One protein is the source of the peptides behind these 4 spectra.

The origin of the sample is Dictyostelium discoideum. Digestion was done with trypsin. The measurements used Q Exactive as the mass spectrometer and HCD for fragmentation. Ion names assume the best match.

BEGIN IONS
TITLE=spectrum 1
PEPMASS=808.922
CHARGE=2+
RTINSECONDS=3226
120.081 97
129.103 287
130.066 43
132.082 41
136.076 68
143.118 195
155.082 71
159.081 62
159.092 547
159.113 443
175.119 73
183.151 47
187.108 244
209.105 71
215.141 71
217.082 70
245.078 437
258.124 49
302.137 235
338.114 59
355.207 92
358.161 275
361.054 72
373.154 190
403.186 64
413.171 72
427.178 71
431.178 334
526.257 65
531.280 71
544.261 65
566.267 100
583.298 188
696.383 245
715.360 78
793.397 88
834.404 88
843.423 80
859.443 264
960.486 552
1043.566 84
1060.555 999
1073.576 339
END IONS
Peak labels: 129.103 is y1-H2O; 136.076 is immonium Y; 159.113 is a2; 187.108 is b2; 209.105 is int. HA; 215.141 is int. LT; 217.082 is int. DE-CO; 245.078 is int. DE; 302.137 is b3; 355.207 is y3; 358.161 is int. DEL; 403.186 is a4; 413.171 is b4-H2O; 431.178 is b4; 526.257 is b5-H2O; 544.261 is b5; 566.267 is y5-NH3; 583.298 is y5; 696.383 is y6; 859.443 is y7; 960.486 is y8; 1073.576 is y9
Possible sequences:
1) SVDELLTYINNHAK [0.99]

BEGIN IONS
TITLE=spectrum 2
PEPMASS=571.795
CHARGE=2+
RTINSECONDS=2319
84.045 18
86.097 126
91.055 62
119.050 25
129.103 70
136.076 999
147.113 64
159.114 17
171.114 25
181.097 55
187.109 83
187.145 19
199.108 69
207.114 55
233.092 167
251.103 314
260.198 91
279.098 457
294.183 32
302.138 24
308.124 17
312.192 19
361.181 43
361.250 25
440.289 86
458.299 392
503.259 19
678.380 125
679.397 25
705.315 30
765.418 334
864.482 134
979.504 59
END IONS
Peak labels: 86.097 is immonium L/I; 129.103 is y1-H2O; 136.076 is immonium Y; 147.113 is y1; 159.114 is int. VS-CO; 171.114 is int. PT-CO; 181.097 is int. PT-H2O; 187.109 is int. VS; 199.108 is int. PT; 251.103 is a2; 260.198 is y2; 279.098 is b2; 294.183 is int. PTL-H2O; 302.138 is int. DVS; 308.124 is int. SGY; 312.192 is int. PTL; 361.250 is y3; 440.289 is y4-H2O; 458.299 is y4; 678.380 is y6; 765.418 is y7; 864.482 is y8; 979.504 is y9
Possible sequences:
1) YDVSGYPTLK [0.99]

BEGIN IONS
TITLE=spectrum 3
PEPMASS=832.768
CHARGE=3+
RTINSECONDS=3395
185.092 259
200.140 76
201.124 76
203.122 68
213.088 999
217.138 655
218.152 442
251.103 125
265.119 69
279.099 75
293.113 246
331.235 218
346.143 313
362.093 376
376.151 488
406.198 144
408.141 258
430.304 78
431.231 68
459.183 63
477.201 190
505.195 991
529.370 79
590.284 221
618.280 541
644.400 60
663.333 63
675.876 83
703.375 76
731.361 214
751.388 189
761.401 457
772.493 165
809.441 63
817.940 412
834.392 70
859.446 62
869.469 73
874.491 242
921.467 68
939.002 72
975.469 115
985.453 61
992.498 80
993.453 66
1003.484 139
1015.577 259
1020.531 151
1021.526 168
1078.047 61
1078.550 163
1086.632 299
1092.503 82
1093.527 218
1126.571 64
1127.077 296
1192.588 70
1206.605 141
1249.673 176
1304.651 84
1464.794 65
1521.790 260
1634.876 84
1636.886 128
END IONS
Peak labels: 200.140 is y2-H2O; 201.124 is y2-NH3; 217.138 is a2; 218.152 is y2; 331.235 is y3; 376.151 is int. PDY; 406.198 is int. YEI; 408.141 is int. DYE; 430.304 is y4; 505.195 is int. PDYE; 529.370 is y5; 618.280 is int. PDYEI; 644.400 is y6; 675.876 is y12^2; 731.361 is int. PDYEIL; 751.388 is y20^3; 761.401 is y14^2; 772.493 is y7; 809.441 is y15-NH3^2; 817.940 is y15^2; 874.491 is y16^2; 939.002 is y17^2; 975.469 is b8; 1015.577 is y9; 1020.531 is y18^2; 1078.047 is y19^2; 1086.632 is y10; 1126.571 is y20^2; 1249.673 is y11; 1464.794 is y13; 1521.790 is y14; 1634.876 is y15
Possible sequences:
1) LMPDYEILGNTYANEKDVVIAK [0.99]

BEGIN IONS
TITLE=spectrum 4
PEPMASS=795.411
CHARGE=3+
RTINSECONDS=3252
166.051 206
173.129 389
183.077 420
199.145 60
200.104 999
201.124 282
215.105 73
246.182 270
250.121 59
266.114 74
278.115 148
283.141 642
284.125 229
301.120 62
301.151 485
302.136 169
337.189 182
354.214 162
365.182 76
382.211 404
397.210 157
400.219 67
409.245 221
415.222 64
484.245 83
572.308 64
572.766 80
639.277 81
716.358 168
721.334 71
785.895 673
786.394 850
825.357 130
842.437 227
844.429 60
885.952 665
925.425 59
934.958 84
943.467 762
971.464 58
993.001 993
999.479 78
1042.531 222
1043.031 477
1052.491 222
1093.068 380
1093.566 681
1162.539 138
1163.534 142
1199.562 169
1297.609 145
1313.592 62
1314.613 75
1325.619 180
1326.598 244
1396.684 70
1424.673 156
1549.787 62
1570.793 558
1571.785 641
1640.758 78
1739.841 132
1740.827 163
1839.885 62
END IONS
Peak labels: 173.129 is int. TV-CO; 183.077 is b2-NH3; 199.145 is int. VV; 200.104 is b2; 201.124 is int. TV; 215.105 is int. VD; 246.182 is y2; 283.141 is b3-H2O; 284.125 is b3-NH3; 301.151 is b3; 302.136 is int. VDS; 382.211 is b4-H2O; 400.219 is b4; 409.245 is y3; 415.222 is int. TVVD; 572.308 is y4; 716.358 is y6; 785.895 is y13^2; 786.394 is y13^2 M+1; 842.437 is y14^2; 885.952 is y15^2; 934.958 is y16-NH3^2; 943.467 is y16^2; 993.001 is y17^2; 1042.531 is y18^2; 1043.031 is y18^2 M+1; 1093.068 is y19^2; 1093.566 is y19^2 M+1; 1570.793 is y13; 1571.785 is y13 M+1
Possible sequences:
1) AQTVVDSLPEELRTEGSYYVK [0.99]

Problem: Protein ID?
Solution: Protein disulfide-isomerase 1 (pdi1, Q86IA3).

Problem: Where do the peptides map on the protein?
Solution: YDVSGYPTLK (94-103), SVDELLTYINNHAK (119-132), LMPDYEILGNTYANEKDVVIAK (178-199), AQTVVDSLPEELRTEGSYYVK (294-314).

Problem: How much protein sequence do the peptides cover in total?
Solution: They account for 67 of the protein's 363 residues (18%).